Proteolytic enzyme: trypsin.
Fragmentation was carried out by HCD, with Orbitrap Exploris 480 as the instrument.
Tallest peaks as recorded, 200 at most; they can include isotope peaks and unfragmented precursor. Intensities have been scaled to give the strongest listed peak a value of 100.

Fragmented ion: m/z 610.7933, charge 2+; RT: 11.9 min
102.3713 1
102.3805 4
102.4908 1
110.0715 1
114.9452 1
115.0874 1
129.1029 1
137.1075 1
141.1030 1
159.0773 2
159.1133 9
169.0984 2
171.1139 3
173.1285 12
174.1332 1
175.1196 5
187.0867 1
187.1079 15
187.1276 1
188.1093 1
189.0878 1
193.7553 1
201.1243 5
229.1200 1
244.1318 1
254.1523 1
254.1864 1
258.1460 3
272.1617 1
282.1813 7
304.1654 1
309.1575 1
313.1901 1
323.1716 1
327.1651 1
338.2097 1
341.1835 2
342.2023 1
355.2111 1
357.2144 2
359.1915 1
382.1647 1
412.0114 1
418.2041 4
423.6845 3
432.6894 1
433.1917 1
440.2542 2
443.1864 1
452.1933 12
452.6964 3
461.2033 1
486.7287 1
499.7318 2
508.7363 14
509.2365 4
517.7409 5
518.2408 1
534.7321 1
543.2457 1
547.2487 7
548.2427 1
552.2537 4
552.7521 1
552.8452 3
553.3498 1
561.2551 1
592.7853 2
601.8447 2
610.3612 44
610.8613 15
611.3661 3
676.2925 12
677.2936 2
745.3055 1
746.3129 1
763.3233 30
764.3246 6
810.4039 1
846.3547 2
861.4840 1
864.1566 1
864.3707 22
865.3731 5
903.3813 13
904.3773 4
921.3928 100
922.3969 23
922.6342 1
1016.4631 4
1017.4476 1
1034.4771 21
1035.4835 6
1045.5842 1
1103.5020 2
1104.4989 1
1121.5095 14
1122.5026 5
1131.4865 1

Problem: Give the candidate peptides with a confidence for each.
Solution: VSIGTSEENER
Confidence: secure

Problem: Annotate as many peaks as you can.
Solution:
mz,ion
159.0773,GT internal
159.1133,a2
169.0984,b2-H2O
171.1139,IG internal
173.1285,SI-CO internal
174.1332,SI-CO internal 13C
175.1196,y1
187.1079,b2
188.1093,b2 13C
189.0878,TS internal
201.1243,SI internal
254.1523,IGT-H2O internal
258.1460,SIG internal
272.1617,IGT internal
282.1813,b3-H2O
304.1654,y2
357.2144,b4
359.1915,SIGT internal
382.1647,y6 2+
418.2041,y3
423.6845,y7-H2O 2+
432.6894,y7 2+
433.1917,y7 2+ 13C
440.2542,b5-H2O
452.1933,y8-H2O 2+
452.6964,y8-H2O 2+ 13C
461.2033,y8 2+
508.7363,y9-H2O 2+
509.2365,y9-H2O 2+ 13C
517.7409,y9 2+
518.2408,y9 2+ 13C
547.2487,y4
552.2537,y10-H2O 2+
552.7521,y10-H2O 2+ 13C
561.2551,y10 2+
676.2925,y5
677.2936,y5 13C
745.3055,y6-H2O
746.3129,y6-H2O 13C
763.3233,y6
764.3246,y6 13C
846.3547,y7-H2O
864.3707,y7
865.3731,y7 13C
903.3813,y8-H2O
904.3773,y8-H2O 13C
921.3928,y8
922.3969,y8 13C
1016.4631,y9-H2O
1017.4476,y9-NH3
1034.4771,y9
1035.4835,y9 13C
1103.5020,y10-H2O
1104.4989,y10-H2O 13C
1121.5095,y10

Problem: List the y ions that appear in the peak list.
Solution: y1, y2, y3, y4, y5, y6, y7, y8, y9 and y10.